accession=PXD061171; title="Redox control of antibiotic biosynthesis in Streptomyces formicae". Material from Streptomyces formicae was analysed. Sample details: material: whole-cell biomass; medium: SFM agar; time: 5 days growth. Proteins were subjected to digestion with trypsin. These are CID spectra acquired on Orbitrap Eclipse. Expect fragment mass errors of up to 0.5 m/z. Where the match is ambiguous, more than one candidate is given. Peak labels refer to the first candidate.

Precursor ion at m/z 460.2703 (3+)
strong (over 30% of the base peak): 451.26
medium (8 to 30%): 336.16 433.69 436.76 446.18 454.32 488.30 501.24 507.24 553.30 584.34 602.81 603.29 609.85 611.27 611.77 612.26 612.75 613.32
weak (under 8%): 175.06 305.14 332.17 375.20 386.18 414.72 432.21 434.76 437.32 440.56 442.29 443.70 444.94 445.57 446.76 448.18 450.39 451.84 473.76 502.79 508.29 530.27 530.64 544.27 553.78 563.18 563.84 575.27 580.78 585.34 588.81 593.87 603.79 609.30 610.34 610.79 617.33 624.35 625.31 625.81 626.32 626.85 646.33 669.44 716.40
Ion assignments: [(175.06, "y1+"), (375.20, "y3+"), (488.30, "y4+"), (617.33, "y5+"), (716.40, "y6+"), (436.76, "y7++"), (507.24, "b2+"), (446.18, "b5++"), (553.30, "b7++"), (602.81, "b8++"), (454.32, "p-H2O+++"), (508.29, "b2+ isotope")]
Peptide call: [+304.2071]-SDRVEITVR
Probability correct: 0.99
Mods: a TMTpro tag on the N-terminus
Calculated monoisotopic mass: 1377.7901 Da
Precursor mass error: -0.7 ppm
Backbone bonds with an ion: 7 of 8
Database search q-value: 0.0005
Protein: Ribosome hibernation promoting factor (hpf, A0A291Q904)
Location: 55-63
Protein's organism: Streptomyces formicae
Measured neutral mass: 1377.789 Da